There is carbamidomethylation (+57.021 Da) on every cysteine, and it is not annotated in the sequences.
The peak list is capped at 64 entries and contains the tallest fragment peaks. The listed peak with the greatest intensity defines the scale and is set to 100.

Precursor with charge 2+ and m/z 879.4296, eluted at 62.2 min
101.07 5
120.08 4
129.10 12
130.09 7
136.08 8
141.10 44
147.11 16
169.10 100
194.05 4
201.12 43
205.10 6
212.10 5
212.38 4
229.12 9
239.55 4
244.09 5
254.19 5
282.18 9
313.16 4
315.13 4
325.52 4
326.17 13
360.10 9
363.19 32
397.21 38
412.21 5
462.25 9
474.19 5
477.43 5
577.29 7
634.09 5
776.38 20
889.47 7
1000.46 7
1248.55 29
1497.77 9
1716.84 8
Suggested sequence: DLPAIDDELAQDVSEK
Assignment confidence: 0.99
Modifications: none; Chemical formula: C74H120N18O31; Theoretical neutral mass: 1756.8367 Da; Intensity explained: 82%; Bond coverage: 10 of 15; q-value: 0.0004; Measured neutral mass: 1756.845 Da; Order not shown by the fragments: D1-L2, D6-E8, A10-Q11, S14-E15
Fragment assignments: 147.11 y_1; 363.19 y_3; 462.25 y_4; 577.29 y_5; 776.38 y_7; 889.47 y_8; 1248.55 y_11; 229.12 b_2; 326.17 b_3; 397.21 b_4; 129.10 y_1-H2O; 130.09 y_1-NH3; 201.12 a_2; 141.10 internal-PA-CO; 169.10 internal-PA; 244.09 internal-QD; 282.18 internal-LPA; 315.13 internal-AQD; 360.10 internal-DDE; 101.07 imm Q

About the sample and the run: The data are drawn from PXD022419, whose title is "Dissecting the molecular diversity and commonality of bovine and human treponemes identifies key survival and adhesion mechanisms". Sample details: organism: Treponema sp. T19; material: cell pellet. The enzyme used for digestion was trypsin. The experiment used Q Exactive as its mass spectrometer.